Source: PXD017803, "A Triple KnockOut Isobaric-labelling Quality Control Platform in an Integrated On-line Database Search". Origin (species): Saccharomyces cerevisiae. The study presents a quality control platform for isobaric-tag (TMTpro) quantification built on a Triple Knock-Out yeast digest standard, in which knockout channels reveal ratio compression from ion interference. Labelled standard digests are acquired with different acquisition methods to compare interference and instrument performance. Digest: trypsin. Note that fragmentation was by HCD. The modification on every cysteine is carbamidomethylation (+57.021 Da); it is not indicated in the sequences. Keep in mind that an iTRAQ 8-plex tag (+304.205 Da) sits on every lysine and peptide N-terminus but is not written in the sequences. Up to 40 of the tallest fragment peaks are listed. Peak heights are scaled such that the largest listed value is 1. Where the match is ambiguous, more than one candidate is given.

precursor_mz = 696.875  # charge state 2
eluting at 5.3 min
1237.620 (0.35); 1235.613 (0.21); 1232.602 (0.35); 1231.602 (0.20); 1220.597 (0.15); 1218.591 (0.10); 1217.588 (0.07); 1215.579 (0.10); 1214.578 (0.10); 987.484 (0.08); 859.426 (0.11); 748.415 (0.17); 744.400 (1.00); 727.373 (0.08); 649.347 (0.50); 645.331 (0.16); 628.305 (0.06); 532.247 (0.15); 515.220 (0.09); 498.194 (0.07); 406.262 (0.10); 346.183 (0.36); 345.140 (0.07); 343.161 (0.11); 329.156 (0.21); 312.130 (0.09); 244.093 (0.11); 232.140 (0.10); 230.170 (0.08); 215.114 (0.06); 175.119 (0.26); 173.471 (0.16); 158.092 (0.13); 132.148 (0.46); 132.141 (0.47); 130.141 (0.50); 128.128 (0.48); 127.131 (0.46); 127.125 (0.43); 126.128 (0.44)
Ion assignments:
  175.119 y1
  232.140 y2
  346.183 y3
  532.247 y5
  645.331 y6
  744.400 y7
  859.426 y8
  987.484 y9
  406.262 b1
  649.347 b3
  748.415 b4
  158.092 y1-NH3
  215.114 y2-NH3
  329.156 y3-NH3
  515.220 y5-NH3
  628.305 y6-NH3
  727.373 y7-NH3
  244.093 int(QD)
  343.161 int(QDV)
Candidate: TQDVLGENGR (99%)
PTMs: only the fixed ones
Elemental formula: C50[13C]7H97N18[15N]O21
Calculated mass: 1391.7312 Da
Intensity explained: 42%
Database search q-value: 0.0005
Protein: Small ribosomal subunit protein uS3 (RPS3, P05750)
Location: 55-64
Measured neutral mass: 1391.735 Da
Order not shown by the fragments: G6-E7